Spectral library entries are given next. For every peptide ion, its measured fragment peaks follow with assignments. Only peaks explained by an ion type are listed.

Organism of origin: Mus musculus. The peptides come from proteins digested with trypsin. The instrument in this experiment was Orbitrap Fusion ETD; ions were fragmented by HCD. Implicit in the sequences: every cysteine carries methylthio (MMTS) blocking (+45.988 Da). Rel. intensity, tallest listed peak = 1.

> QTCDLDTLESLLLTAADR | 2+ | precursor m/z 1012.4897
175.118/0.33 y(1)
212.102/0.14 b(2)-H2O
213.087/0.13 b(2)-NH3
230.113/0.13 b(2)
361.183/0.13 y(3)
432.220/0.22 y(4)
476.127/0.25 b(4)-H2O
477.112/0.51 b(4)-NH3
494.138/0.11 b(4)
533.266/0.41 y(5)
590.197/0.23 b(5)-NH3
646.352/0.43 y(6)
704.237/0.14 b(6)-H2O
759.435/0.40 y(7)
806.273/0.20 b(7)-NH3
872.521/0.22 y(8)
959.553/0.64 y(9)
1003.485/0.36 parent-H2O 2+
1088.594/1.00 y(10)
1201.680/0.57 y(11)
1302.729/0.60 y(12)
1417.756/0.72 y(13)
1530.836/0.18 y(14)
1794.866/0.17 y(16)
Est. probability: 98%

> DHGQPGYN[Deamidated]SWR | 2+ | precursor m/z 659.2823
175.118/0.24 y(1)
225.097/0.17 a(2)
235.081/0.07 b(2)-H2O
253.092/0.74 b(2)
292.102/0.07 b(3)-H2O
310.114/0.27 b(3)
410.177/0.09 a(4)
420.163/0.06 b(4)-H2O
438.173/0.27 b(4)
448.230/0.53 y(3)
563.256/0.14 y(4)
862.382/0.06 y(7)-H2O
863.375/0.08 y(7)-NH3
880.397/1.00 y(7)
1065.479/0.45 y(9)
Est. probability: 99%

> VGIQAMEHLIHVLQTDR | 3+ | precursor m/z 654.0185
175.119/0.36 y(1)
242.150/0.21 internal-IQ
519.256/0.18 y(4)
616.351/0.29 y(10) 2+
632.337/0.52 y(5)
680.872/0.20 y(11) 2+
731.408/0.55 y(6)
746.397/0.22 y(12) 2+
746.897/0.29 y(12) 2+ M+1
781.909/0.53 y(13) 2+
836.935/0.20 y(14)-H2O 2+
837.432/0.59 y(14)-NH3 2+
845.943/0.17 y(14) 2+
846.443/0.25 y(14) 2+ M+1
868.465/1.00 y(7)
902.477/0.16 y(15) 2+
930.997/0.17 y(16) 2+
981.546/0.61 y(8)
1094.625/0.33 y(9)
Est. probability: 99%